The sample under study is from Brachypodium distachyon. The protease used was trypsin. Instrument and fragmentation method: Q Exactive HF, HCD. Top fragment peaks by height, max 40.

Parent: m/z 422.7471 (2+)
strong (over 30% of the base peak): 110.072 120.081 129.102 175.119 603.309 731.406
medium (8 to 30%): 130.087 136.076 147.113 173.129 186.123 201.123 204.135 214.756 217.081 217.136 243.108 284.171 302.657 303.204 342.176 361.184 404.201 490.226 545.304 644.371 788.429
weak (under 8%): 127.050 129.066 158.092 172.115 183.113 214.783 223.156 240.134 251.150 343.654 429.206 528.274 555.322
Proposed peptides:
1. ISVNQVGK	99%
Modifications: none
Molecular formula: C36H65N11O12
Share of listed intensity explained: 43%
Backbone bonds with an ion: 6 of 7
From protein: Tripeptidyl-peptidase 2 (LOC100840642, I1ICD4)
Protein's organism: Brachypodium distachyon
Order not fixed by the main ion series: N4-Q5
Fragment matches: y1+ 147.113, y2+ 204.135, y3+ 303.204, y5+ 545.304, y6+ 644.371, y7+ 731.406, b2+ 201.123, y1-H2O+ 129.102, y1-NH3+ 130.087, y2-H2O+ 186.123, y5-NH3+ 528.274, b2-H2O+ 183.113, a2+ 173.129, VNQ internal 342.176, SVNQ internal 429.206